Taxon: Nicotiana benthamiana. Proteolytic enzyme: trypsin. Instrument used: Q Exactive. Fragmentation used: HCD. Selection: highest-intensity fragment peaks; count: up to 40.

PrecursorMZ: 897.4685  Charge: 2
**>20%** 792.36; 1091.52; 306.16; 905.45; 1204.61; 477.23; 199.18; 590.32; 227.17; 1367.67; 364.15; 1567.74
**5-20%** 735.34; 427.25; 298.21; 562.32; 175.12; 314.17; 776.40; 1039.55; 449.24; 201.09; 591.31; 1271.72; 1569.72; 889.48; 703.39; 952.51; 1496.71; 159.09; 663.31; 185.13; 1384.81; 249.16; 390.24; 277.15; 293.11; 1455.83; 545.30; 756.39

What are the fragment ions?
159.09 W immonium
175.12 y_1
185.13 int. IA
199.18 a_2
201.09 int. AE
227.17 b_2
249.16 int. YI-CO
277.15 int. YI
293.11 int. EY
298.21 b_3
306.16 y_2
314.17 int. IAE
364.15 int. AEY
427.25 b_4
477.23 int. IAEY
562.32 a_5
590.32 b_5
703.39 b_6
735.34 y_7
792.36 y_8
889.48 b_7
905.45 y_9
1091.52 y_10
1204.61 y_11
1367.67 y_12
1496.71 y_13
1567.74 y_14

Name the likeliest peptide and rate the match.
IIAEYIWIGGSGIDMR
Confidence: 99%

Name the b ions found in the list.
b2, b3, b4, b5, b6 and b7.

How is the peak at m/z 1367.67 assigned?
The peak at m/z 1367.67 belongs to y_12, i.e. the last 12 residues (YIWIGGSGIDMR), charge 1+.

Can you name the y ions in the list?
y1, y2, y7, y8, y9, y10, y11, y12, y13 and y14.